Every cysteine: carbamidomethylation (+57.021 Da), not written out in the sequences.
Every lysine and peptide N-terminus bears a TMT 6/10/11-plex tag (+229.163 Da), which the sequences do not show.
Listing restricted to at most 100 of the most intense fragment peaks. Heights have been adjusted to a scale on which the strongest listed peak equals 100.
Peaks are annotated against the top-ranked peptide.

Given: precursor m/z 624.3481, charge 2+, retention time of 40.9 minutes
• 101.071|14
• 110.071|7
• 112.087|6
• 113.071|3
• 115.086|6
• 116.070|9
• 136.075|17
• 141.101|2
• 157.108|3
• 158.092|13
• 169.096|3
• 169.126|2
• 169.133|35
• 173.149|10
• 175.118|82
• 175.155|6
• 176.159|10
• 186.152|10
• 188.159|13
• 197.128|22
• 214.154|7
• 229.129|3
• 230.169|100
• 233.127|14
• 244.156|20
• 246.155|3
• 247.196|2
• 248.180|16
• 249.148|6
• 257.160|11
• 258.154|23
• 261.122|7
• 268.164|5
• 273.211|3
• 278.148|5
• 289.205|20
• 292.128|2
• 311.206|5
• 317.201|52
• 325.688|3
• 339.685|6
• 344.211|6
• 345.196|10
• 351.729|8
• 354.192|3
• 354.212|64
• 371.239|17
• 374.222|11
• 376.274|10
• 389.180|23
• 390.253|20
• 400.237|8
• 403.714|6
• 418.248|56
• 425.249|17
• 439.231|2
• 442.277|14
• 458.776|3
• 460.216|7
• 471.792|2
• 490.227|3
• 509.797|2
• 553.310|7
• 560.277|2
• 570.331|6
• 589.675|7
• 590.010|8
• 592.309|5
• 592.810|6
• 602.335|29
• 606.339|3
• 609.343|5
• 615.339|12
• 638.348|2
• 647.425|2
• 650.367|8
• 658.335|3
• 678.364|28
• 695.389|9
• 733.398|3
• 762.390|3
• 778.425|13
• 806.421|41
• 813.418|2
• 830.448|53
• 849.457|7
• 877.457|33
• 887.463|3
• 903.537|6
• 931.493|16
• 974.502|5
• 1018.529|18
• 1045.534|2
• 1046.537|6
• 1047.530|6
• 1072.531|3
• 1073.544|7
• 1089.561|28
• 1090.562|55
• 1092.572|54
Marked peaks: immonium Q = 101.07; immonium R-NH3 = 112.09; immonium Y = 136.08; int(AP-CO) = 141.10; y1-H2O = 157.11; y1-NH3 = 158.09; int(AP) = 169.10; int(PV-CO) = 169.13; y1 = 175.12; int(PV) = 197.13; tag ion = 230.17; int(PY-CO) = 233.13; y2-NH3 = 257.16; int(PY) = 261.12; int(APV) = 268.16; a1 = 289.21; int(YQ) = 292.13; b1 = 317.20; y3-NH3 = 354.21; y3 = 371.24; int(PYQ) = 389.18; a2 = 390.25; b2-H2O = 400.24; b2 = 418.25; y4-NH3 = 425.25; y4 = 442.28; int(PYQA) = 460.22; int(TPYQ) = 490.23; y5-NH3 = 553.31; y5 = 570.33; parent-H2O^2 = 615.34; a4 = 650.37; b4 = 678.36; y6 = 733.40; a5 = 778.43; b5 = 806.42; y7-NH3 = 813.42; y7 = 830.45; a6 = 849.46; b6 = 877.46; y8 = 931.49; b7 = 974.50
ID: STPYQAPVR
Assignment confidence: firm, 99%
Next best: none
Modifications: only the fixed ones
Elemental formula: C53[13C]4H91N14[15N]O16
Precursor mass error: -4.5 ppm
Intensity explained: 63%
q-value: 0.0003
Source protein: Nuclear pore complex protein Nup153 (Nup153, E9Q3G8)
Protein positions: 281-289
Taxon: Mus musculus
Order not fixed by the main ion series: none

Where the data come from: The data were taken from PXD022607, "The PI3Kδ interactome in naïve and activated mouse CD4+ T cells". Sample: Mus musculus. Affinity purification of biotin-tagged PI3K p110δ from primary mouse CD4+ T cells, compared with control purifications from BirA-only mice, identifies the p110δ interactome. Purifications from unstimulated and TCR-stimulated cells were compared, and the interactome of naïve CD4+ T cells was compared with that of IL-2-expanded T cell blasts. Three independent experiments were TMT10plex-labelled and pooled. Digestion of the proteins employed trypsin. The spectra come from Q Exactive Plus, and fragmentation was by HCD.